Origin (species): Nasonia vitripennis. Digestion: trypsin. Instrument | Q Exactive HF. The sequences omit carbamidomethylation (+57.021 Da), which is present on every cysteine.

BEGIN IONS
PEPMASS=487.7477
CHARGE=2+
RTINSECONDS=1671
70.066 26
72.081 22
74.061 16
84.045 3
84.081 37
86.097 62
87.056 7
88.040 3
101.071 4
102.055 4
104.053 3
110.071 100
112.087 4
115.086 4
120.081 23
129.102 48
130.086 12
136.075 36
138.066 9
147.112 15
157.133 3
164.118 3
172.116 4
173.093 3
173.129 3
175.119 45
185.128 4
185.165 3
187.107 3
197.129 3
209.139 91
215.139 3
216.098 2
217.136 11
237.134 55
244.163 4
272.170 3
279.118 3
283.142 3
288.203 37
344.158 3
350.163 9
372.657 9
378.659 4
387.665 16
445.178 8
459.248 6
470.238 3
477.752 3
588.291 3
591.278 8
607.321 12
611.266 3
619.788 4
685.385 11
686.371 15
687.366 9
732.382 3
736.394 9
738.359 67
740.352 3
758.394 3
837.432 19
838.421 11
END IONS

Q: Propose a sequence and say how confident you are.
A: {"HVMFVGER": "98%"}

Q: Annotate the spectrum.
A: imm. V = 72.081, imm. E-H2O = 84.045, imm. E = 102.055, imm. M = 104.053, imm. H = 110.071, imm. R-NH3 = 112.087, imm. F = 120.081, y1 = 175.119, a2 = 209.139, b2 = 237.134, int MF = 279.118, y3-NH3 = 344.158, b3-H2O = 350.163, y5 = 607.321, y6 = 738.359, y7 = 837.432

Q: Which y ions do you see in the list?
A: y1, y5, y6 and y7.

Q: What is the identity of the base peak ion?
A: The identity of the m/z 110.071 peak is imm. H: the immonium ion of histidine.

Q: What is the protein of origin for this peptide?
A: 40S ribosomal protein S7 (100114772, A0A7M7QMA7), residues 91 to 98.

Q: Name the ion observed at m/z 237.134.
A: The ion observed at m/z 237.134 is b2. It represents the first 2 residues (HV), charge 1+.